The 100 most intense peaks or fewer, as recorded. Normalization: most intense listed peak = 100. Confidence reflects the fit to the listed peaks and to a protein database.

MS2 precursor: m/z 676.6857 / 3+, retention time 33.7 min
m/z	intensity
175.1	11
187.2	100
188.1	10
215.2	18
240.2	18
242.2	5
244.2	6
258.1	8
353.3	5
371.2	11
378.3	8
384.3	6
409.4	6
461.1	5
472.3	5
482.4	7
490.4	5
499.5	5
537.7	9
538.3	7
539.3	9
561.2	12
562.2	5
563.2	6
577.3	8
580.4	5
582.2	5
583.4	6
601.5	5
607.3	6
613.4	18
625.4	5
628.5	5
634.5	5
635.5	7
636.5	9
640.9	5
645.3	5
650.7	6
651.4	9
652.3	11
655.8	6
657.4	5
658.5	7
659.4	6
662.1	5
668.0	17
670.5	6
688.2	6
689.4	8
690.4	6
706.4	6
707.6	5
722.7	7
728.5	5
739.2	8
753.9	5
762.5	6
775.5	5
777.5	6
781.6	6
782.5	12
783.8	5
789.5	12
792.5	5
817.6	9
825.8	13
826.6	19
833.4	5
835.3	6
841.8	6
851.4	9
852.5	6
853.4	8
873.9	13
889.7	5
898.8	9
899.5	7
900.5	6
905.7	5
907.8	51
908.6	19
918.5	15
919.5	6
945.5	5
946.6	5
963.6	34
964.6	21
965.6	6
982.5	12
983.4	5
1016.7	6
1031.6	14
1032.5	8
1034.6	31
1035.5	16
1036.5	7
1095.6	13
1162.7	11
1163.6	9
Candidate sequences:
  TIYSSSNLKAPSKLC[+57.0215]SGSK (very strong)
PTMs: carbamidomethylation on C15 | Formula: C86H146N24O30S | Calculated mass: 2027.0357 Da | Backbone bonds with an ion: 7 of 18 | Species: Mus musculus | Neutral mass: 2027.035 Da
Ions assigned:
- 187.2: a2
- 215.2: b2
- 482.4: y9^2+
- 538.3: y5
- 625.4: b12^2+
- 651.4: y6
- 689.4: b13^2+
- 782.5: y15^2+
- 825.8: y16^2+ or b15^2+
- 907.8: y17^2+
- 963.6: y9
- 964.6: y9 isotope
- 1034.6: y10
- 1035.5: y10 isotope
- 1162.7: y11 or b11

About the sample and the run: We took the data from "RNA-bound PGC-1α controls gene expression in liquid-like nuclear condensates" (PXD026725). This one is from Mus musculus. Cleaved with trypsin. Fragment m/z values are accurate only to about 0.5.